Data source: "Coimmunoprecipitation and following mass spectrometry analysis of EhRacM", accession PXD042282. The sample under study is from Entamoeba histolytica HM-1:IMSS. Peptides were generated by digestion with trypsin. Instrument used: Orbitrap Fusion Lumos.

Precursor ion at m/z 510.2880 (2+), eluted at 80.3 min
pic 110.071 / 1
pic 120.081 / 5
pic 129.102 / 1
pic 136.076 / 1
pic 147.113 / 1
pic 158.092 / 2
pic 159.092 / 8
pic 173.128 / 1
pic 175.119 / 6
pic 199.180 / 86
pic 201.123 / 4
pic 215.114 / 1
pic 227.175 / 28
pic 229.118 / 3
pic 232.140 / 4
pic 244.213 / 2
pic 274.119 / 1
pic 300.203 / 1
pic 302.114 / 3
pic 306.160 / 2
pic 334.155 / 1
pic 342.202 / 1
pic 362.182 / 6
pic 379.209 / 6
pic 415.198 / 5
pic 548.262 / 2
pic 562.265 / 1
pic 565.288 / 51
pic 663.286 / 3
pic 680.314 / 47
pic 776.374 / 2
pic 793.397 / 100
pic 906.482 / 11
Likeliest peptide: LIIDWFGR (secure)
Modifications: none; Formula: C50H74N12O11; Error: +1.4 ppm; Matched intensity: 98%; Backbone bonds with an ion: 7 of 7; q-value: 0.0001; Neutral mass: 1018.561 Da; Residues the ladder does not order: none
Peak identities: {"y6": 793.397, "a2": 199.180, "y4": 565.288, "y5": 680.314, "b2": 227.175, "y7": 906.482, "Imm-W": 159.092, "y3": 379.209, "y1": 175.119, "y3-NH3": 362.182, "Imm-F": 120.081, "internal IDW": 415.198, "internal ID-CO": 201.123, "y2": 232.140, "internal ID": 229.118, "internal DW": 302.114, "y5-NH3": 663.286, "y4-NH3": 548.262, "y1-NH3": 158.092, "y6-NH3": 776.374, "internal WF-CO": 306.160, "internal DW-CO": 274.119, "internal WF": 334.155, "y2-NH3": 215.114, "internal IDWF": 562.265, "internal IID": 342.202}